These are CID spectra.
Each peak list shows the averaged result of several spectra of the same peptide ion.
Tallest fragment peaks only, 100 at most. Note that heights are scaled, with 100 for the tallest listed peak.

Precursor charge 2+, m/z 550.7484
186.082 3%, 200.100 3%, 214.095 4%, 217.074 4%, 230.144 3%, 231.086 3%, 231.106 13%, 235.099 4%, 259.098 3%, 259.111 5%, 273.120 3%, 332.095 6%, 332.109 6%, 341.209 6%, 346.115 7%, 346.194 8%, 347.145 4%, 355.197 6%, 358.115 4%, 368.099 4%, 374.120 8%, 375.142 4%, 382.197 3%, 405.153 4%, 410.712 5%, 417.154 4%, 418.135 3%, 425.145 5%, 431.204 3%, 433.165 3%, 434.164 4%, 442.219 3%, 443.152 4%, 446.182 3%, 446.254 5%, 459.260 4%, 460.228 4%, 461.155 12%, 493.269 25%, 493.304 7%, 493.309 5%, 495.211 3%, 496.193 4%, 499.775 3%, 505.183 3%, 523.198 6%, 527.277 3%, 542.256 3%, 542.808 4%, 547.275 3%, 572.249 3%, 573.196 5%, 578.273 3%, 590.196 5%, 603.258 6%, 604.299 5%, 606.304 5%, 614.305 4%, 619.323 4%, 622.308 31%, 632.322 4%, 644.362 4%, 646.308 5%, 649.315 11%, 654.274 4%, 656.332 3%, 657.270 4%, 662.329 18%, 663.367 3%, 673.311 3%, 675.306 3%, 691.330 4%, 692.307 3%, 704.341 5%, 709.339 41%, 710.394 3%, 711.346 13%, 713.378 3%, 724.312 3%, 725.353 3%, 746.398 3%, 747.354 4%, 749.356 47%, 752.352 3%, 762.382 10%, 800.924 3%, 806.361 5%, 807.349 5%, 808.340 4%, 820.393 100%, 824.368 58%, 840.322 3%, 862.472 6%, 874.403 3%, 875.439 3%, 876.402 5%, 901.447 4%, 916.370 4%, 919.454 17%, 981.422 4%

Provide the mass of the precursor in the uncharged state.
First m/z − 1.00728, then × 2: 1099.482 Da.

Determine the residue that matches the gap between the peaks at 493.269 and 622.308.
Between the peaks lies a gap of 129.039, matching glutamate (E), for which the residue mass is 129.043.

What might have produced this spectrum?
EFDSEFQAK
Certainty: 0.99

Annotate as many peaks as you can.
m/z 824.368: y7
m/z 709.339: y6
m/z 622.308: y5
m/z 493.269: y4
m/z 461.155: b4-H2O
m/z 374.120: b3-H2O
m/z 332.109: internal-DSE
m/z 807.349: y7-NH3
m/z 604.299: y5-H2O
m/z 259.111: b2-H2O
m/z 806.361: y7-H2O
m/z 590.196: b5-H2O
m/z 808.340: y7-NH3 isotope
m/z 691.330: y6-H2O
m/z 692.307: y6-NH3
m/z 542.256: prec-NH3 2+

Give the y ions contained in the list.
y4, y5, y6 and y7.